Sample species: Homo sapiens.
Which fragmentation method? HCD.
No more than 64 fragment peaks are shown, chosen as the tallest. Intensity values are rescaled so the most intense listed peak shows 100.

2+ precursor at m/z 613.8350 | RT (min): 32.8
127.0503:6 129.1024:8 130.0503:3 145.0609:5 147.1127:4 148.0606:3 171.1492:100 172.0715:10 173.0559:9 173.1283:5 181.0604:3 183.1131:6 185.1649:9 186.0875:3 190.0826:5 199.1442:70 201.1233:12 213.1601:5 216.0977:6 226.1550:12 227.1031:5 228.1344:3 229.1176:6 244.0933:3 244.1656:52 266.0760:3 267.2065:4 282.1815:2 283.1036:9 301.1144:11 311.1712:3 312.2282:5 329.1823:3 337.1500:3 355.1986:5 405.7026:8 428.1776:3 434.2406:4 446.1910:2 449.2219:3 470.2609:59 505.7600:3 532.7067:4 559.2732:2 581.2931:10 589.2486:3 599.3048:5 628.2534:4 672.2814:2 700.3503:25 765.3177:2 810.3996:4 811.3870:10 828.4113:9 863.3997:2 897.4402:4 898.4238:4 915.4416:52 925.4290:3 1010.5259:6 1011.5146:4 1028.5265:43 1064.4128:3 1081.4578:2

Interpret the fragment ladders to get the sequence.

The precursor ion at m/z 613.8350 carries charge 2+, so its neutral mass is 1225.655 Da.

y series, read from the C-terminus, beginning at water plus a proton (19.018):
y1 147.1127: +128.0949 = K
y2 244.1656: +97.0529 = P
y4 470.2609: +226.0953 = a mass that would fit E + P
y5 599.3048: +129.0439 = E
y6 700.3503: +101.0455 = T
y7 828.4113: +128.0610 = Q
y8 915.4416: +87.0303 = S
y9 1028.5265: +113.0849 = L/I
Going from the last y ion to the whole peptide (MH+): 198.14 = perhaps V + V

b ladder from the N-terminus, baseline proton = 1.007:
b2 199.1442: +198.1369 = perhaps V + V
b3 312.2282: +113.0840 = L/I

Reading, N- to C-terminus: (198.1369 Da)LSQTE(226.0953 Da)PK (unresolved stretches are given as masses). Any L could be I.

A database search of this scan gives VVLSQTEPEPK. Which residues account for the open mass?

The gap of 198.1369 is VV, calculated 198.137.
The gap of 226.0953 is PE, calculated 226.095.
The whole peptide comes to 1225.655 Da, against 1225.655 measured.

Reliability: 99%
Assignments:
171.1492: a2
199.1442: b2
470.2609: y4
915.4416: y8
244.1656: y2
1028.5265: y9
700.3503: y6
201.1233: int. LS
226.1550: y2-H2O
811.3870: y7-NH3
581.2931: y5-H2O
828.4113: y7
185.1649: int. VL-CO
129.1024: y1-H2O
405.7026: y7-H2O²⁺
216.0977: int. SQ
183.1131: int. LS-H2O
227.1031: int. EP
312.2282: b3
173.1283: int. LS-CO
599.3048: y5
355.1986: y3-H2O
213.1601: int. VL
898.4238: y8-NH3
810.3996: y7-H2O
147.1127: y1
329.1823: int. LSQ
449.2219: y8-H2O²⁺
311.1712: int. LSQ-H2O
505.7600: y9-H2O²⁺
446.1910: int. SQTE